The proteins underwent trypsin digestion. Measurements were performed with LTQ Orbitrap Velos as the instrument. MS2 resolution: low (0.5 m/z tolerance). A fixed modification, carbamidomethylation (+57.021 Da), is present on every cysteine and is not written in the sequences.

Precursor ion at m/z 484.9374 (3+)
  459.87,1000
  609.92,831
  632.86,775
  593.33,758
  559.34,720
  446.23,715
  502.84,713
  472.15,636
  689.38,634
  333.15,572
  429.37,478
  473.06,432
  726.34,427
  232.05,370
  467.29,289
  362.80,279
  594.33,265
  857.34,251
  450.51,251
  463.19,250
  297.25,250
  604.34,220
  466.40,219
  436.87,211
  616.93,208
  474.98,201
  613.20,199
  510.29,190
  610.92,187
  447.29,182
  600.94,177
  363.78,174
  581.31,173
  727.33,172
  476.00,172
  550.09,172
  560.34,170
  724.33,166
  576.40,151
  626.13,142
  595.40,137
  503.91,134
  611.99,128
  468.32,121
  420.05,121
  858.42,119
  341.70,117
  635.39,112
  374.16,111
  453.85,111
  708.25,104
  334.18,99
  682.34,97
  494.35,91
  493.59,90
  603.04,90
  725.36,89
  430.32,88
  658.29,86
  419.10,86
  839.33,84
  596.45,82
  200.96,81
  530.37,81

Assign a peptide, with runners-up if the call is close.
{"LNSLTELTAAHLLG": 0.99}

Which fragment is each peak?
b3-H2O 297.25
y7++ 341.70
b8++ 436.87
b9++ 472.15
y5 510.29
b11++ 576.40
y6 581.31
b12++ 632.86
b6 658.29
y7 682.34
b13++ 689.38

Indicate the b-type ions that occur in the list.
b6, b8, b9, b11, b12 and b13.

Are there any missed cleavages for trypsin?
No missed sites.

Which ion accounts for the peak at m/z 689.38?
mz=689.38; ion=b13++; description=the first 13 residues (LNSLTELTAAHLL), charge 2+